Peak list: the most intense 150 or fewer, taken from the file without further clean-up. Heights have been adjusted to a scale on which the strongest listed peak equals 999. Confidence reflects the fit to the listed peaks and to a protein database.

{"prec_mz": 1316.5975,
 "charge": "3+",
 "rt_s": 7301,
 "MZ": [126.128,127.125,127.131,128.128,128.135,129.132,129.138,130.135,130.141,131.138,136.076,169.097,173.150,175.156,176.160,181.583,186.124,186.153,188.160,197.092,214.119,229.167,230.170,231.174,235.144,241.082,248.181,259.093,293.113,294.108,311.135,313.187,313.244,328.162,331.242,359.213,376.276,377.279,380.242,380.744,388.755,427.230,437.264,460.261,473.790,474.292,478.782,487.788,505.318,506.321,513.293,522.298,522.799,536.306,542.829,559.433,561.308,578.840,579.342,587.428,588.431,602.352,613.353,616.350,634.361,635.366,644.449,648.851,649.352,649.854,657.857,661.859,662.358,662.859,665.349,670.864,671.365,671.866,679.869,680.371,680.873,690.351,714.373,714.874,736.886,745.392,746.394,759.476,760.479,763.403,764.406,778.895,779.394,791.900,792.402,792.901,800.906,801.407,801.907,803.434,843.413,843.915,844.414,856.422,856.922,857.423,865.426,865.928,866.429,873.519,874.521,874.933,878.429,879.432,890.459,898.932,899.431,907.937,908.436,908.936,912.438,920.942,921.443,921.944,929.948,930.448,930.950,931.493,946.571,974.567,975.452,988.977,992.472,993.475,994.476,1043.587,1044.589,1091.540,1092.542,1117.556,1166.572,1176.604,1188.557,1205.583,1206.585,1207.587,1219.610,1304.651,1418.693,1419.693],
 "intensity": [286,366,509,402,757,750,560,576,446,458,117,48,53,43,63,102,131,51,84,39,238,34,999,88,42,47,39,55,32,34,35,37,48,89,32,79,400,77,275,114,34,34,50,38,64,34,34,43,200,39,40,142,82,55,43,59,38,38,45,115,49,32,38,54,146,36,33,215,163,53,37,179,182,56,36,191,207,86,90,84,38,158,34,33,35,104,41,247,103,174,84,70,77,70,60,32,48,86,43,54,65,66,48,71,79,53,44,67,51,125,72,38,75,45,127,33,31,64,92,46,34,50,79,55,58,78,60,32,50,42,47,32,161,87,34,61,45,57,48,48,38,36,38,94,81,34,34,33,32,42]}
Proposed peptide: [TMT6plex]-K[TMT6plex]GDNTS[Phospho]LSDMEEEY[Phospho]VNVNVNVNDEEEK[TMT6plex] [85%]; alternatively [TMT6plex]-K[TMT6plex]GDNTS[Phospho]LS[Phospho]DMEEEYVNVNVNVNDEEEK[TMT6plex] [15%]
Formula: C150[13C]12H260N37[15N]3O67P2S | Calculated mass: 3946.7677 Da | Precursor mass error: +0.8 ppm | Share of listed intensity explained: 66% | From protein: Myosin E, putative (PF3D7_0613900, C6KSY1) | Residues: 1031-1057 | Species: Plasmodium falciparum | Order taken from the database: S6-V17
Peak labels (first sequence):
126.128 → reporter ion
127.125 → reporter ion
127.131 → reporter ion
128.128 → reporter ion
128.135 → reporter ion
129.132 → reporter ion
129.138 → reporter ion
130.135 → reporter ion
130.141 → reporter ion
131.138 → reporter ion
136.076 → immonium Y
230.170 → cleaved tag
231.174 → cleaved tag isotope
313.187 → int(VNV)
328.162 → int(NVN)
376.276 → y1
377.279 → y1 isotope
380.242 → b3 2+
380.744 → b3 2+ isotope
427.230 → int(VNVN)
437.264 → b4 2+
478.782 → b5-H2O 2+
487.788 → b5 2+
505.318 → y2
506.321 → y2 isotope
522.298 → b6-H3PO4 2+
522.799 → b6-H3PO4 2+ isotope
559.433 → a1
578.840 → b7-H3PO4 2+
579.342 → b7-H3PO4 2+ isotope
587.428 → b1
588.431 → b1 isotope
616.350 → y3-H2O
634.361 → y3
635.366 → y3 isotope
644.449 → b2
679.869 → b9-H3PO4 2+
680.371 → b9-H3PO4 2+ isotope
680.873 → b9-H3PO4 2+ 2nd isotope
745.392 → y4-H2O
746.394 → y4-H2O isotope
759.476 → b3
760.479 → b3 isotope
763.403 → y4
764.406 → y4 isotope
873.519 → b4
874.521 → b4 isotope
878.429 → y5
879.432 → y5 isotope
946.571 → a5
974.567 → b5
975.452 → y6-NH3
992.472 → y6
993.475 → y6 isotope
994.476 → y6 2nd isotope
1043.587 → b6-H3PO4
1044.589 → b6-H3PO4 isotope
1091.540 → y7
1092.542 → y7 isotope
1188.557 → y8-NH3
1205.583 → y8
1206.585 → y8 isotope
1207.587 → y8 2nd isotope
1304.651 → y9
1418.693 → y10
1419.693 → y10 isotope

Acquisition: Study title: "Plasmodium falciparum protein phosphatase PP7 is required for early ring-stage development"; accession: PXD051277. The sample analysed here came from Plasmodium falciparum 3D7. Experimental condition: strain: 3D7 DiCre PP7-HA:loxP; material: schizonts (saponin-lysed parasite pellet); medium: RPMI 1640 with Albumax II in human erythrocytes; extract: SMOAC phosphopeptide enrichment, basic reversed-phase fractionation; tmt channels: vehicle (DMSO) vs rapamycin-induced PP7 disruption, 5 each; fraction: fraction 4. Proteolysis was carried out with trypsin. The spectra come from Orbitrap Eclipse, and fragmentation was by HCD.